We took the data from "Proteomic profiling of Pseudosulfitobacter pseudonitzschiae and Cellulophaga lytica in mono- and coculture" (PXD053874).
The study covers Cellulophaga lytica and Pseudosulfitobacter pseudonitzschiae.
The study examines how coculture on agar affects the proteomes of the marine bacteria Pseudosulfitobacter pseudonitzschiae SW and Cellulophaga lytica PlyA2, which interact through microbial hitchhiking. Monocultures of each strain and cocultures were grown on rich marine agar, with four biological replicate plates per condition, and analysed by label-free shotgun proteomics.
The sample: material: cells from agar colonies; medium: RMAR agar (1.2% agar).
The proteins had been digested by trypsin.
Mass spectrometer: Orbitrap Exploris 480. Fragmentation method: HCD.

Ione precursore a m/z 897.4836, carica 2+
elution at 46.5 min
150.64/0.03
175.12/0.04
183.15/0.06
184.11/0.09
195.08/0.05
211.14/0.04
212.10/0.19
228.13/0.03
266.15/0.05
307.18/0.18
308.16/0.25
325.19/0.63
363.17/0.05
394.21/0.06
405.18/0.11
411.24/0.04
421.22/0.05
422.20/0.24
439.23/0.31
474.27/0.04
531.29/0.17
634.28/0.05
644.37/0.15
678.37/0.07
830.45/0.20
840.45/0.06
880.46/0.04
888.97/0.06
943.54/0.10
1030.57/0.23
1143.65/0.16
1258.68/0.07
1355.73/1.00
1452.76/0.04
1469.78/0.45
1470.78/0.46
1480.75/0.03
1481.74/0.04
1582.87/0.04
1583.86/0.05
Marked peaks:
- y1, 175.12
- y4, 474.27
- y5, 531.29
- y6, 644.37
- y7, 830.45
- y8, 943.54
- y9, 1030.57
- y10, 1143.65
- y11, 1258.68
- y12, 1355.73
- y12²⁺, 678.37
- y13, 1469.78
- y14, 1582.87
- y15²⁺, 840.45
- b2, 212.10
- b3, 325.19
- b4, 439.23
- b2-NH3, 195.08
- b3-H2O, 307.18
- b3-NH3, 308.16
- b4-H2O, 421.22
- b4-NH3, 422.20
- b6-NH3, 634.28
- a2, 184.11
- a4, 411.24
- precursor-NH3²⁺, 888.97
- int. PI-CO, 183.15
- int. PI, 211.14
- int. IN, 228.13
- y13 13C, 1470.78
- y14 13C, 1583.86
Peptide call: NPINPDLSLWLGGIER (confidence 0.99)
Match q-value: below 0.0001
Protein: chorismate mutase (Celly_1986, F0RDP7)
Protein positions: 137-152
Organism: Cellulophaga lytica
Measured neutral mass: 1792.953 Da